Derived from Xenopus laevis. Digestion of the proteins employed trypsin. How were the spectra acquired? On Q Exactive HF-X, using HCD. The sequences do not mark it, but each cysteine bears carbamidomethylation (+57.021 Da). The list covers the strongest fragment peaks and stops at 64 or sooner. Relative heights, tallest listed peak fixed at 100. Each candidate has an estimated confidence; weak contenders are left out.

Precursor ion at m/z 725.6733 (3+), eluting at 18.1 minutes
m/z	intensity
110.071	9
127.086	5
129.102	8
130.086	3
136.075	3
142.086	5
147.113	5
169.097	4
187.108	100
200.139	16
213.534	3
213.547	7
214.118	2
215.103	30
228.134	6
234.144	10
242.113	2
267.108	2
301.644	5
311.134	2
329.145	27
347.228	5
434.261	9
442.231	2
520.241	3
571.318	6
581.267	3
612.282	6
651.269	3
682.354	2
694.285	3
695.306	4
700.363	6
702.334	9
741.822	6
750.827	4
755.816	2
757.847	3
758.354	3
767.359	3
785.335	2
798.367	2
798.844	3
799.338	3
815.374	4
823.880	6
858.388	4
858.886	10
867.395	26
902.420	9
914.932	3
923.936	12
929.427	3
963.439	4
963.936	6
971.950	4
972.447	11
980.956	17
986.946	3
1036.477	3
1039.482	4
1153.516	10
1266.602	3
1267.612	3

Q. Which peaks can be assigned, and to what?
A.
mz,ion
147.113,y1
234.144,y2
347.228,y3
434.261,y4
571.318,y5
700.363,y6
902.420,y8
1039.482,y9
520.241,y9(2+)
1153.516,y10
1266.602,y11
702.334,y12(2+)
823.880,y14(2+)
867.395,y15(2+)
923.936,y16(2+)
980.956,y17(2+)
215.103,b2
329.145,b3
442.231,b4
129.102,y1-H2O
130.086,y1-NH3
682.354,y6-H2O
798.367,y7-NH3
757.847,y13-H2O(2+)
858.388,y15-H2O(2+)
858.886,y15-NH3(2+)
914.932,y16-H2O(2+)
971.950,y17-H2O(2+)
972.447,y17-NH3(2+)
311.134,b3-H2O
187.108,a2
200.139,internal NL-CO
214.118,internal VN
228.134,internal NL
267.108,internal EH
110.071,Imm-H
758.354,y13-H2O(2+) iso1
1267.612,y11 iso1

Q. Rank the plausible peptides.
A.
  DVNLSNEHLNHSDEHSLSK (99%)

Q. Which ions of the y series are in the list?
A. y1, y2, y3, y4, y5, y6, y8, y9, y10, y11, y12, y14, y15, y16 and y17.

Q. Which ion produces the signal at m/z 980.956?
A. m/z 980.956 = y17(2+); the last 17 residues (NLSNEHLNHSDEHSLSK), charge 2+.

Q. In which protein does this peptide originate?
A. Dentin matrix acidic phosphoprotein 1 (LOC108706126, A0A8J0UA39), residues 468 to 486; number of other genes with the same peptide: 2.